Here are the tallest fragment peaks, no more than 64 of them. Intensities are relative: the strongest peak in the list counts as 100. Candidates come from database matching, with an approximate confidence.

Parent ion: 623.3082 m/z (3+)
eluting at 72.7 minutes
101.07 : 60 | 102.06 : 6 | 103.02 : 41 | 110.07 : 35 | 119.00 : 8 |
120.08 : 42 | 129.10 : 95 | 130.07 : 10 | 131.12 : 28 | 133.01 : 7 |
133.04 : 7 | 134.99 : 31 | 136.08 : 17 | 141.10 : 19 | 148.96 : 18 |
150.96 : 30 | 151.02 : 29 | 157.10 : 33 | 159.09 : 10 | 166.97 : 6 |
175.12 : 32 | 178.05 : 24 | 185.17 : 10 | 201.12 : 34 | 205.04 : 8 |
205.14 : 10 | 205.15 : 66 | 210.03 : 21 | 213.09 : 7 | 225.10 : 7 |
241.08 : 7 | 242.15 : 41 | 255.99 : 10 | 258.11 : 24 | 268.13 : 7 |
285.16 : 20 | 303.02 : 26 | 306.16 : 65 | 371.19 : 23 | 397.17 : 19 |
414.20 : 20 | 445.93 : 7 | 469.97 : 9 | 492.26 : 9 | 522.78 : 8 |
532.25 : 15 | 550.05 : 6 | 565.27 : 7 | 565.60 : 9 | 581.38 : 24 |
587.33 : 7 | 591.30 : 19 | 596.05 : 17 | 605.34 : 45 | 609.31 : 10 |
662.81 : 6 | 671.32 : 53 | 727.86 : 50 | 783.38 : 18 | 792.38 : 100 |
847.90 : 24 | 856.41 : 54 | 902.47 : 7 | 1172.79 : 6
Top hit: [Carbamyl]-LQELC[Carbamidomethyl]HGWLRPEMR (confident)
Theoretical neutral mass: 1866.8981 Da
Precursor error: +2.5 ppm
Cleavages seen: 9 of 13
Protein: Zinc finger protein 263 (ZNF263, O14978)
Organism: Homo sapiens
Precursor neutral mass: 1866.903 Da
Peak labels: y12^2 at 792.38, a1 at 129.10, y2 at 306.16, imm. Q at 101.07, y13^2 at 856.41, y10^2 at 671.32, y11^2 at 727.86, imm. H at 110.07, b1 at 157.10, y1 at 175.12, y13-NH3^2 at 847.90, int. QE at 258.11, int. QEL at 371.19, b3 at 414.20, b2 at 285.16, y9^2 at 591.30, b3-NH3 at 397.17, y12-H2O^2 at 783.38, y4 at 532.25, imm. W at 159.09, y8^2 at 522.78, imm. C(cam) at 133.04, b2-NH3 at 268.13, imm. E at 102.06, y10-NH3^2 at 662.81

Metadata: Organism of origin: Homo sapiens. Sample conditions: strain: U2OS; material: cells; method: Q Exactive HF. Digestion was done with trypsin. Tandem mass spectra were obtained by HCD.